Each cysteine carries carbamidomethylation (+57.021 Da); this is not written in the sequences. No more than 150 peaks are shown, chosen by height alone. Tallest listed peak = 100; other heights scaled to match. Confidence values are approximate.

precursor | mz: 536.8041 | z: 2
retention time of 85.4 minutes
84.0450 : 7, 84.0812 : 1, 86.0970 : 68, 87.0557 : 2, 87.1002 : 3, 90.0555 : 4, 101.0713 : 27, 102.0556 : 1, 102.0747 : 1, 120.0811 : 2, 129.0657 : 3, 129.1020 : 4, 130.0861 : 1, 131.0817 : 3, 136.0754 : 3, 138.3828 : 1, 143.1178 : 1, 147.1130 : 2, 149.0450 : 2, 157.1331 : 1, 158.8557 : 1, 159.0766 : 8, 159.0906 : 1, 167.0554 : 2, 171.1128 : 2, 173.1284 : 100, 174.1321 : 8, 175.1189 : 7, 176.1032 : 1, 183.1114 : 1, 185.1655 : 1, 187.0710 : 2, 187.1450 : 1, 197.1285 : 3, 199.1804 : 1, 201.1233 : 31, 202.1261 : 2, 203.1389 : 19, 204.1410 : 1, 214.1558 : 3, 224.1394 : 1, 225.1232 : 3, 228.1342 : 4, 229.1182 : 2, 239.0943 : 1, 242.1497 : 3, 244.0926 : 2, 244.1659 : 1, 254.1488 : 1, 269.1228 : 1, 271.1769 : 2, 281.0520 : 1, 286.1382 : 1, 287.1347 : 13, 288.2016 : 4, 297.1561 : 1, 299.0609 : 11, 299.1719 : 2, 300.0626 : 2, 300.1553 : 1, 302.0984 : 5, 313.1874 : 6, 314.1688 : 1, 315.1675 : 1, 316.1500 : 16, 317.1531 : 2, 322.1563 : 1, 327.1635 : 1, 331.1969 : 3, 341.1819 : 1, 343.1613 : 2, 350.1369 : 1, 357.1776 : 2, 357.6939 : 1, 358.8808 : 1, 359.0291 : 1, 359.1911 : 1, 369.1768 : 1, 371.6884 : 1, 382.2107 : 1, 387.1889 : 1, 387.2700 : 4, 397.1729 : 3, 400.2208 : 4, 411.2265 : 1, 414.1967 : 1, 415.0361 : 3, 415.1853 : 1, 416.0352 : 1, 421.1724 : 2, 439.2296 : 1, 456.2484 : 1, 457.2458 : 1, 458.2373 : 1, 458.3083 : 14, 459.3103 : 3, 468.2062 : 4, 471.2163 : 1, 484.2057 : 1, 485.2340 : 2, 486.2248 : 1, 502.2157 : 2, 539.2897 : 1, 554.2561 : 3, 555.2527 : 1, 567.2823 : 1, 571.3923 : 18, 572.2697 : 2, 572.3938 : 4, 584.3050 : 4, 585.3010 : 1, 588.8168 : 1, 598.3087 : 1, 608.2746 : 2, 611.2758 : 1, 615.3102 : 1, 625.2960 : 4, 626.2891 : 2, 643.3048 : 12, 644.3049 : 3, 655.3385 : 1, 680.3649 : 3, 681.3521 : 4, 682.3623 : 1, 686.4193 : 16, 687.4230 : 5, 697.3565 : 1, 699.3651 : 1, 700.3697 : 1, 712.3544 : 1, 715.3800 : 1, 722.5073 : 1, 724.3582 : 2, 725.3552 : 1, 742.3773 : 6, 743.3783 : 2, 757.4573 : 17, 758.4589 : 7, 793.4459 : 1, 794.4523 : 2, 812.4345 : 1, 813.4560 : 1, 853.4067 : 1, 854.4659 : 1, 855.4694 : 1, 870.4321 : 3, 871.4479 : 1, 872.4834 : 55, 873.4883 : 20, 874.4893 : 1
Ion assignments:
m/z 175.12: y1
m/z 288.20: y2
m/z 387.27: y3
m/z 458.31: y4
m/z 571.39: y5
m/z 686.42: y6
m/z 757.46: y7
m/z 872.48: y8
m/z 201.12: b2
m/z 316.15: b3
m/z 387.19: b4
m/z 502.22: b5
m/z 271.18: y2-NH3
m/z 854.47: y8-H2O
m/z 183.11: b2-H2O
m/z 369.18: b4-H2O
m/z 484.21: b5-H2O
m/z 173.13: a2
m/z 359.19: a4
m/z 143.12: int(AV-CO)
m/z 159.08: int(DA-CO)
m/z 171.11: int(AV)
m/z 187.07: int(DA)
m/z 229.12: int(LD)
m/z 300.16: int(LDA)
m/z 302.10: int(DAD)
m/z 415.19: int(LDAD)
m/z 86.10: imm(L/I)
m/z 87.10: imm(L/I) iso1
m/z 174.13: a2 iso1
m/z 202.13: b2 iso1
m/z 317.15: b3 iso1
m/z 459.31: y4 iso1
m/z 572.39: y5 iso1
m/z 687.42: y6 iso1
m/z 758.46: y7 iso1
m/z 855.47: y8-H2O iso1
m/z 873.49: y8 iso1
m/z 874.49: y8 iso2
Proposed sequence: SLDADIAVLR, 99%
Backbone bonds with an ion: 8 of 9; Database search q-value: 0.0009; Measured neutral mass: 1071.594 Da; Order not shown by the fragments: S1-L2

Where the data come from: Digestion enzyme: trypsin.